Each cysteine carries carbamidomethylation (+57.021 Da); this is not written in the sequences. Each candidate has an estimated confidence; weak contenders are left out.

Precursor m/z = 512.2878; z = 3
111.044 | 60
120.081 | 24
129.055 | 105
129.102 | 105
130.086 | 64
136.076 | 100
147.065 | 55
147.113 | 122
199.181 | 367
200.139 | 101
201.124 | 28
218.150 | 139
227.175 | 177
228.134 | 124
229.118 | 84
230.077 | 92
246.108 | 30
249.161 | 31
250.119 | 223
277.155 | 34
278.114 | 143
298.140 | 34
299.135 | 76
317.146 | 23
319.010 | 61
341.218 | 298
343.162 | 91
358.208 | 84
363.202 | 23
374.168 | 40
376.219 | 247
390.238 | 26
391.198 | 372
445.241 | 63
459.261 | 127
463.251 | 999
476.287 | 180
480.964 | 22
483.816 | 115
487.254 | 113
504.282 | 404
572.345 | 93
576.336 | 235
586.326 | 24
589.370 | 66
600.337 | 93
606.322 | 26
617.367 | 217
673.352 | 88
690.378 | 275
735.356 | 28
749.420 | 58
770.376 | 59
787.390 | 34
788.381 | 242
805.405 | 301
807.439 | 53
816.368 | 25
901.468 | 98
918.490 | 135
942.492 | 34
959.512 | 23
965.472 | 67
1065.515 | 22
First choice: LLNYLLDNLSGTAK 99%
Modifications: none; Elemental formula: C69H115N17O22; Precursor mass error: +0.9 ppm; Matched intensity: 85%; Bonds covered: 11 of 13; From protein: CCR4-NOT transcription complex subunit 6 (CNOT6, Q9ULM6); Location: 149-162; Taxon: Homo sapiens
Ion assignments:
ion	m/z
y5+	463.251
b4+	504.282
int LNY	391.198
a2+	199.181
y8+	805.405
b3+	341.218
y7+	690.378
y4+	376.219
y8-NH3+	788.381
y6+	576.336
int NY-CO	250.119
b5+	617.367
a4+	476.287
b2+	227.175
int NY	278.114
y2+	218.150
y9+	918.490
int LN	228.134
y1+	147.113
b4-NH3+	487.254
y1-H2O+	129.102
y2-H2O+	200.139
imm. Y	136.076
y9-NH3+	901.468
b5-NH3+	600.337
int DN	230.077
int LDN	343.162
y7-NH3+	673.352
int LD	229.118
y4-H2O+	358.208
a5+	589.370
y1-NH3+	130.086
y5-H2O+	445.241
y8-H2O+	787.390
int YL	277.155
b8-NH3+	942.492
int YL-CO	249.161
int SGT	246.108
y2-NH3+	201.124
int YLL	390.238
b8+	959.512
int SGTA	317.146

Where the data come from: Species sampled: Homo sapiens. Cleavage enzyme: trypsin. Fragmentation | HCD.